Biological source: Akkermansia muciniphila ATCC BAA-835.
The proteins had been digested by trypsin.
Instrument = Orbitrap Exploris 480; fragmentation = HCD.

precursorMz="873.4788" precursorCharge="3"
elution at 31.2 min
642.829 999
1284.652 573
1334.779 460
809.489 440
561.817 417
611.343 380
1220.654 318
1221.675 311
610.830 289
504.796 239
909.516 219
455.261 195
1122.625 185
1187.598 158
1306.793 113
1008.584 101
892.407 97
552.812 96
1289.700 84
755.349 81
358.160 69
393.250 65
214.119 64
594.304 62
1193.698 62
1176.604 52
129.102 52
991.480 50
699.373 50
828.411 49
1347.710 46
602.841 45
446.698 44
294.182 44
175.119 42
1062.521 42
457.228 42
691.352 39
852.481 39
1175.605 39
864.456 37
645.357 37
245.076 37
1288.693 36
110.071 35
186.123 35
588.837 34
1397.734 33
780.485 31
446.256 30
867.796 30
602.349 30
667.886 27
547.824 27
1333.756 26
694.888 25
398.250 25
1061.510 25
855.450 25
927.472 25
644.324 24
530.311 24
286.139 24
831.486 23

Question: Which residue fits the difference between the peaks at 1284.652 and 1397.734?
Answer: The gap is 113.082, which matches leucine or isoleucine (L/I), residue mass 113.084.

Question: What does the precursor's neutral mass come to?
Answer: First m/z − 1.00728, then × 3: 2617.415 Da.

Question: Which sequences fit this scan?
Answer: QLRPLTAEVNVLPPVVHGSAM(ox)FAR
How sure: 99%
Alternatives: none in contention

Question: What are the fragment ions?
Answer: 175.119 [y1], 755.349 [y7], 892.407 [y8], 991.480 [y9], 1187.598 [y11], 594.304 [y11++], 1284.652 [y12], 642.829 [y12++], 1397.734 [y13], 699.373 [y13++], 398.250 [b3], 909.516 [b8], 455.261 [b8++], 1008.584 [b9], 504.796 [b9++], 1122.625 [b10], 561.817 [b10++], 1334.779 [b12], 667.886 [b12++], 691.352 [y7-CH4SO], 828.411 [y8-CH4SO], 1220.654 [y12-CH4SO], 610.830 [y12-CH4SO++], 446.256 [b8-H2O++], 552.812 [b10-H2O++], 602.349 [b11-H2O++], 602.841 [b11-NH3++], 867.796 [p-NH3+++], 186.123 [internal VN-CO], 214.119 [internal VN], 294.182 [internal PPV], 393.250 [internal PPVV], 530.311 [internal PPVVH], 611.343 [internal PLTAEV], 110.071 [H immonium]

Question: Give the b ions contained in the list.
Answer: b3, b8, b9, b10 and b12.

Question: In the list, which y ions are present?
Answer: y1, y7, y8, y9, y11, y12 and y13.

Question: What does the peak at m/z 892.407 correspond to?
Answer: mz=892.407; ion=y8; description=the last 8 residues (HGSAMFAR), charge 1+